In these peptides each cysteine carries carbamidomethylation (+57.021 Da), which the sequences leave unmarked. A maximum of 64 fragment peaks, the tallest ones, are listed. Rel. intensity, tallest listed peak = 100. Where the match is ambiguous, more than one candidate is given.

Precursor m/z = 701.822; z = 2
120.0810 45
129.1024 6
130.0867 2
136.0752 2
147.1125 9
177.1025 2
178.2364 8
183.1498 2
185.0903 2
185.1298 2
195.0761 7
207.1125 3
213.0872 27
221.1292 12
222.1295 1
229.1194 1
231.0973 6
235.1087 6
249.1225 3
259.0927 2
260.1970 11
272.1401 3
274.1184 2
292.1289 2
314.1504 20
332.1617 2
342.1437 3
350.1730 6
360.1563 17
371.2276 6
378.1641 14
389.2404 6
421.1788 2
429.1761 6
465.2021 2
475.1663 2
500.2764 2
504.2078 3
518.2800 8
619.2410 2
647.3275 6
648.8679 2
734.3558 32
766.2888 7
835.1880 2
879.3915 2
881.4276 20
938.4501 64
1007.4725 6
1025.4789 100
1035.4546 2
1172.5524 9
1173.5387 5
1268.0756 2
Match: (+42.01)-STFSGFSEEELK 99%
Modified residues: acetylation on the N-terminus; Chemical formula: C62H91N13O24; Theoretical neutral mass: 1401.6300 Da; Explained intensity: 84%; Observed mass: 1401.629 Da
Annotation: 147.1125 = y1 +K, 260.1970 = y2 +L, 389.2404 = y3 +E, 518.2800 = y4 +E, 647.3275 = y5 +E, 734.3558 = y6 +S, 881.4276 = y7 +F, 938.4501 = y8 +G, 1025.4789 = y9 +S, 1172.5524 = y10 +F, 231.0973 = b2 +(+42.01)-ST, 378.1641 = b3 +F, 465.2021 = b4 +S, 129.1024 = y1-H2O, 130.0867 = y1-NH3, 371.2276 = y3-H2O, 500.2764 = y4-H2O, 1007.4725 = y9-H2O, 213.0872 = b2-H2O, 360.1563 = b3-H2O, 504.2078 = b5-H2O, 350.1730 = a3, 207.1125 = internal FS-CO, 221.1292 = internal TF-CO, 235.1087 = internal FS, 249.1225 = internal TF, 259.0927 = internal EE, 274.1184 = internal FSG-H2O, 292.1289 = internal FSG, 475.1663 = internal SEEE, 120.0810 = Imm-F

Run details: Species in the dataset: Spodoptera frugiperda and Trichoplusia ni. Sample conditions: strain: High Five; material: cells; extract: tryptic peptides, high pH reversed-phase prefractionated; method: MaxQuant Andromeda peak list, HCD FTMS. Proteins were proteolysed with trypsin. Where isotope peaks gave a fragment's charge, it was converted to its singly charged m/z.